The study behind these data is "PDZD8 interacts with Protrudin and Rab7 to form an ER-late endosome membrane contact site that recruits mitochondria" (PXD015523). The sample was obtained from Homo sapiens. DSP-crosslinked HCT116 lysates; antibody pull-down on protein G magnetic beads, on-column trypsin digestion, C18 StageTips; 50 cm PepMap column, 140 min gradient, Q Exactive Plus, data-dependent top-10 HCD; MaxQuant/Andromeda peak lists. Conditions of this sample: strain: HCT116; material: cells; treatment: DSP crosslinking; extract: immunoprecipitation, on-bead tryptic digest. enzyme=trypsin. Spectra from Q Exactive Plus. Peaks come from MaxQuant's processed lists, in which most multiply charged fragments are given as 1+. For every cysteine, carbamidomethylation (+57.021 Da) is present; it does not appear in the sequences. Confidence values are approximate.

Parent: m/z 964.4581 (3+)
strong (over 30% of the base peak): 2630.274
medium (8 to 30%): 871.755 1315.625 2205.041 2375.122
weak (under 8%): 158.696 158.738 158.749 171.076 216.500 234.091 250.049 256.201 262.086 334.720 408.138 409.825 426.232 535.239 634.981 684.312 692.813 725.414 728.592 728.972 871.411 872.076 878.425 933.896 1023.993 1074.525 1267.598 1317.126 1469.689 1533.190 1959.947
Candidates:
- CTPGTGLGTSPALAGDEAASAADLDNRFR: 0.60
Observed mass: 2890.352 Da
Identified fragments:
2630.27  y27
2205.04  y22
2375.12  y24
1315.63  y27^2+
1959.95  y19
1023.99  y20^2+
234.09  a2
262.09  b2
426.23  internal-PGTGL
1074.53  y21^2+